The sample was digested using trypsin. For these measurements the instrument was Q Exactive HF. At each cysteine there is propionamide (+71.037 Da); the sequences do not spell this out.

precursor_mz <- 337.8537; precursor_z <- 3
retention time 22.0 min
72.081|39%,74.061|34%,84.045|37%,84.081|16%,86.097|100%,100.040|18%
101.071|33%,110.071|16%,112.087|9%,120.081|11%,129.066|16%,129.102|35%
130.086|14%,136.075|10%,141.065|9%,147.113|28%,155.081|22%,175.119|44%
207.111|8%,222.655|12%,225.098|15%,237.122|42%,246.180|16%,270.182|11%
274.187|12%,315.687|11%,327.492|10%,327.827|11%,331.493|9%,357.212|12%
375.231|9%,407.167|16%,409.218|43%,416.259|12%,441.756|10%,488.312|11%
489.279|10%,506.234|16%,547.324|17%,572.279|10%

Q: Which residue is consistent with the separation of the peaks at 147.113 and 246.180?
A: The separation is 99.067, consistent with valine (V) at residue mass 99.068.

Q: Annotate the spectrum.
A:
| m/z | ion |
|---|---|
| 147.113 | y1 |
| 74.061 | y1 2+ |
| 246.180 | y2 |
| 375.231 | y3 |
| 488.312 | y4 |
| 441.756 | y8 2+ |
| 129.102 | y1-H2O |
| 130.086 | y1-NH3 |
| 357.212 | y3-H2O |
| 407.167 | b4-H2O |
| 506.234 | b5-H2O |
| 72.081 | V immonium |
| 84.045 | E-H2O immonium |
| 84.081 | K-NH3 immonium |
| 86.097 | L/I immonium |
| 110.071 | H immonium |

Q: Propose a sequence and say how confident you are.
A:
* EASHVLEVK: 99%

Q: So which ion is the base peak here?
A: At m/z 86.097: L/I immonium, corresponding to the immonium ion of leucine or isoleucine.

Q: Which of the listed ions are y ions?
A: y1, y2, y3, y4 and y8.

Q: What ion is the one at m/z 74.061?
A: m/z 74.061 corresponds to y1 2+, i.e. the last residue (K), charge 2+.